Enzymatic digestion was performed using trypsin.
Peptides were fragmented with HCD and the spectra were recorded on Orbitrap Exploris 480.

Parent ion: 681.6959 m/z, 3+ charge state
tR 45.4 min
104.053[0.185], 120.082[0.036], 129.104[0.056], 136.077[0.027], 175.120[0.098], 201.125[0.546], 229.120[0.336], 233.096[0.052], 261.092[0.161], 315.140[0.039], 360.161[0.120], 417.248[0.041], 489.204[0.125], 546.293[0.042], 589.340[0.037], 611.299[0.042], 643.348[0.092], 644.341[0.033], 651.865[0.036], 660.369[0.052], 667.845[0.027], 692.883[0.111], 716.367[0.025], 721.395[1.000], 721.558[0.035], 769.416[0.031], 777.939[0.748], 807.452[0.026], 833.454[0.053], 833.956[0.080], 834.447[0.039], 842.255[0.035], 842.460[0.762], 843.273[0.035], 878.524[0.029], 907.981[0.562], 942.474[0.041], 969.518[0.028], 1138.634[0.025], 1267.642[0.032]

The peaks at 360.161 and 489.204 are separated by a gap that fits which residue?
The interval measures 129.043 and matches glutamate (E), residue mass 129.043.

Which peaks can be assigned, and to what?
721.395 y(12)^2, 842.460 y(14)^2, 777.939 y(13)^2, 907.981 y(15)^2, 201.125 a(2), 229.120 b(2), 104.053 imm M, 261.092 ME internal, 489.204 b(4), 360.161 b(3), 692.883 y(11)^2, 175.120 y(1), 643.348 y(10)^2, 833.956 y(14)-H2O^2 isotope, 833.454 y(14)-H2O^2, 233.096 ME-CO internal, 546.293 y(4), 942.474 y(7)-NH3, 417.248 y(3)

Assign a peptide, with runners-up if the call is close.
DLMEIGVNLVRQEELER (prob. 99%)

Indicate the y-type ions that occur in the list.
y1, y3, y4, y10, y11, y12, y13, y14 and y15.

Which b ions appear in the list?
b2, b3 and b4.